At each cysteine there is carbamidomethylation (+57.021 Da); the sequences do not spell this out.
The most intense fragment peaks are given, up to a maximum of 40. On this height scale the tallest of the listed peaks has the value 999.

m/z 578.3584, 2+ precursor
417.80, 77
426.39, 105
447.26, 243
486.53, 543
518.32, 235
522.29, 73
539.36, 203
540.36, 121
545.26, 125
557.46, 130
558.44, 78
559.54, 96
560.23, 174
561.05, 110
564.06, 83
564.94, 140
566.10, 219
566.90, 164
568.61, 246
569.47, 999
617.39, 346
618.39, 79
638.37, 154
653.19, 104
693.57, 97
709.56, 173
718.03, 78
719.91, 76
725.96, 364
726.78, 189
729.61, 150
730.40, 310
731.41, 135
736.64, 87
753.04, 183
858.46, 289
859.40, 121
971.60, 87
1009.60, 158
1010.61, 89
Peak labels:
- 569.47: precursor-H2O++
- 486.53: y10++
- 617.39: y7
- 730.40: y8
- 858.46: y9
- 447.26: y5
- 518.32: y6
- 539.36: b5
- 709.56: b7
- 1009.60: b11
- 638.37: b6
- 731.41: y8 iso1
- 859.40: y9 iso1
- 426.39: b4
- 1010.61: b11 iso1
- 971.60: y10
- 618.39: y7 iso1
- 522.29: b5-NH3
First choice: LAIQLVAGSGVK
Estimated probability: 99%
Alternatives: n/a
Modifications: none | Calculated mass: 1154.7023 Da | Error: -0.1 ppm | From protein: D-3-phosphoglycerate dehydrogenase (KP509_37G066600, A0A8T2Q8V3) | Residues: 421-432 | Species: Ceratopteris richardii | Stretches of unproven order: L1-A2, G8-V11

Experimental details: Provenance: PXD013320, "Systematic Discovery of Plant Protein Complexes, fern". Sample species: Ceratopteris richardii. Proteins were proteolysed with trypsin. Spectrometer: Orbitrap Fusion. Low-resolution MS/MS; allow 0.5 m/z on fragment masses.